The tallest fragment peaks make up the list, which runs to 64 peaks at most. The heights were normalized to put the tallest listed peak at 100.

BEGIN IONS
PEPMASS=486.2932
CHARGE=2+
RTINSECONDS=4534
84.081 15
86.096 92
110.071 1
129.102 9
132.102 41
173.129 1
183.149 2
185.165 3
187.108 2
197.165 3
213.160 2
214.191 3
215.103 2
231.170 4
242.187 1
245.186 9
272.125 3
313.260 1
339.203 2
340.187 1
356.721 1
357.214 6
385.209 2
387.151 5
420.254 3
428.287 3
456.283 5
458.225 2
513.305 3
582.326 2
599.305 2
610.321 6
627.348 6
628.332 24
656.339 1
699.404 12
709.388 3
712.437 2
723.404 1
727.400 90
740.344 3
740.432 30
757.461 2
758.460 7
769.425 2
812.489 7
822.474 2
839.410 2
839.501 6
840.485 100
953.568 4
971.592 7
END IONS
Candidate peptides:
* KIDVGDVIL	very high
Molecular formula: C44H78N10O14; Mass error: +2.0 ppm; Matched intensity: 81%
Fragment assignments:
y1+: 132.102
y2+: 245.186
b2+: 242.187
b3+: 357.214
b4+: 456.283
b5+: 513.305
b6+: 628.332
b7+: 727.400
b8+: 840.485
b3-H2O+: 339.203
b3-NH3+: 340.187
b6-H2O+: 610.321
b7-H2O+: 709.388
b8-H2O+: 822.474
a2+: 214.191
a4+: 428.287
a7+: 699.404
a8+: 812.489
internal-VI-CO: 185.165
internal-DV-CO: 187.108
internal-VI: 213.160
internal-DV: 215.103
internal-DVG: 272.125
internal-IDVG: 385.209
internal-DVGD: 387.151
immonium K-NH3: 84.081
immonium L/I: 86.096

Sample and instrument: The sample was obtained from Homo sapiens. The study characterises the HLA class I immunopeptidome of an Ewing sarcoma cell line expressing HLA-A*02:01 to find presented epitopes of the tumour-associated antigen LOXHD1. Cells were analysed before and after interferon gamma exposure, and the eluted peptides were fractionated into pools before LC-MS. Sample conditions: run type: fraction series; strain: SK-N-MC expressing HLA-A*02:01; material: cells; health: Ewing sarcoma; treatment: untreated; extract: HLA class I peptides (bb7.2 immunoprecipitation); fraction: 7. Measurement was carried out with no protease digestion. MS used: Orbitrap Fusion.